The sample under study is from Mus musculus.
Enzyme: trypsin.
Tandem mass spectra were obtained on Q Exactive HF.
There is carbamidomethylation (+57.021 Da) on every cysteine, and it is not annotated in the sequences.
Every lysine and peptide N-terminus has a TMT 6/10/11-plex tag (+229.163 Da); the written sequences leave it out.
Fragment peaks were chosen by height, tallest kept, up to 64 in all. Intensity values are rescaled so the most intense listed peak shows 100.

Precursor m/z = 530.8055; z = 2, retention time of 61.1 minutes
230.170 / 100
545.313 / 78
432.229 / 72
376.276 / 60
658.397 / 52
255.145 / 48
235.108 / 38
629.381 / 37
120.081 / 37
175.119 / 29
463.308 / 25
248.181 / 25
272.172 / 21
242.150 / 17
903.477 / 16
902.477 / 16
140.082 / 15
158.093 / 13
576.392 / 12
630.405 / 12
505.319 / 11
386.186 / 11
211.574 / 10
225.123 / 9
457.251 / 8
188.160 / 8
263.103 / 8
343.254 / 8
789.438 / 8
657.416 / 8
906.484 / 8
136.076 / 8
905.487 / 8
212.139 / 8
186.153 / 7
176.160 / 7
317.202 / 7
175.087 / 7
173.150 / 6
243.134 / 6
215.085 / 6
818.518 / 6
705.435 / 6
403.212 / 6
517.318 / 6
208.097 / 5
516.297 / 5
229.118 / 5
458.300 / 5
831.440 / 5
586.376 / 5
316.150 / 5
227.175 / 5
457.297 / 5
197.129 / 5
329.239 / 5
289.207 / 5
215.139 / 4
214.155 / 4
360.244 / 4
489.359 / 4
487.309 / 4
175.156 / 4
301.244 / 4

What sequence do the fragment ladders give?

Precursor neutral mass is 1059.596 Da (m/z 530.8055, charge state 2+).

y series, read from the C-terminus, starting from water plus a proton (19.018):
y1 175.119: +156.101 = R
y2 272.172: +97.053 = P
y3 403.212: +131.040 = M
y4 516.297: +113.085 = L/I
y5 629.381: +113.084 = L/I
Going from the last y ion to the whole peptide (MH+): 431.22 = a gap that could be A + M, or D + S, after taking off the terminal +229.16

In the b series, reading runs from the N-terminus and begins at a proton (1.007):
b1 317.202: +316.195 = S with the terminal +229.16
b2 432.229: +115.027 = D
b3 545.313: +113.084 = L/I
b4 658.397: +113.084 = L/I
b5 789.438: +131.041 = M
Interval from the last b ion to the full peptide (MH+ less H2O): 253.16 = a gap that could be P + R

SDLLMPR, calculated mass 1059.595 Da, is the peptide that was matched. The mass differences alone cannot distinguish L from I.

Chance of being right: 99%
Peak assignments: y_1+ at 175.119, y_2+ at 272.172, y_3+ at 403.212, y_4+ at 516.297, y_5+ at 629.381, b_1+ at 317.202, b_2+ at 432.229, b_3+ at 545.313, b_4+ at 658.397, b_5+ at 789.438, y_1-NH3+ at 158.093, y_2-NH3+ at 255.145, y_3-NH3+ at 386.186, a_1+ at 289.207, a_3+ at 517.318, a_4+ at 630.405, cleaved tag at 230.170